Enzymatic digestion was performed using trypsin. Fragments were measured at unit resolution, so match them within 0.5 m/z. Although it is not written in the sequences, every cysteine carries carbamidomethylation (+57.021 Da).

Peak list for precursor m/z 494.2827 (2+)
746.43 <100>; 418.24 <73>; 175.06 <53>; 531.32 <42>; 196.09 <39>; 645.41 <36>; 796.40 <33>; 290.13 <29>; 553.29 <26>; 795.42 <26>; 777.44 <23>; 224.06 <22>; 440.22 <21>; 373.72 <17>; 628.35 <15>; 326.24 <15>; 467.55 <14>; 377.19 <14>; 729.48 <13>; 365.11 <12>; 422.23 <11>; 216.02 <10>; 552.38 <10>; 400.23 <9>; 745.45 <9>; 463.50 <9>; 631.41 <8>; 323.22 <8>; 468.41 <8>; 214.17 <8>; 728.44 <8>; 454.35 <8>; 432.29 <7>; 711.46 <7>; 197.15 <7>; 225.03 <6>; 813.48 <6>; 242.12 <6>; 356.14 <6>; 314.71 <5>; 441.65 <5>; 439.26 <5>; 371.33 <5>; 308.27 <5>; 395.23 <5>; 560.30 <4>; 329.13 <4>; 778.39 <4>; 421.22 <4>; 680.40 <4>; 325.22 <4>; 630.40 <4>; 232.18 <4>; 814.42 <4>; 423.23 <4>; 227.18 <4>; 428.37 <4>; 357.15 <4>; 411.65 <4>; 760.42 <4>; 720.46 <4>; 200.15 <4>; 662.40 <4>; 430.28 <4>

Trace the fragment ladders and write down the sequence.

From precursor m/z 494.2827 and charge 2+, the neutral mass comes to 986.551 Da.

From a start of water plus a proton (19.018), the y ions read from the C-terminal end:
y1 175.06: +156.04 = R
y2 290.13: +115.07 = D
y3 418.24: +128.11 = K/Q
y4 531.32: +113.08 = L/I
y5 645.41: +114.09 = N
y6 746.43: +101.02 = T
MH+ exceeds the last y ion by 241.13, corresponding to possibly K/Q + L/I

The b series goes from the N-terminus, and its starting value is a proton (1.007):
b2 242.12: +241.11 = possibly K/Q + L/I
b? 813.48: +571.36 = residues not identified by this step
Delta (MH+ - H2O - last b): 156.07 = R

That gives [gap 241.11]TNL(K/Q)DR; these steps do not settle the rest. Mass does not tell L from I, so L stands for either.

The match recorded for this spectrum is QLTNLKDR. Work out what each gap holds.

QL accounts for the 241.11 gap (calc. 241.143).
Whole peptide: calculated 986.551 Da, measured 986.551.

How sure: 99%
Interpreted peaks: y1 = 175.06 | a2 = 214.17 | b2-H2O = 224.06 | b2 = 242.12 | y2 = 290.13 | y5++ = 323.22 | b3-H2O = 325.22 | b3-NH3 = 326.24 | y6++ = 373.72 | y3-H2O = 400.23 | y3 = 418.24 | y7++ = 430.28 | b4-H2O = 439.26 | b4-NH3 = 440.22 | y4 = 531.32 | b5-H2O = 552.38 | b5-NH3 = 553.29 | y5-NH3 = 628.35 | y5 = 645.41 | b6-H2O = 680.40 | y6-H2O = 728.44 | y6-NH3 = 729.48 | y6 = 746.43 | b7-H2O = 795.42 | b7-NH3 = 796.40 | b7 = 813.48 | b7 13C = 814.42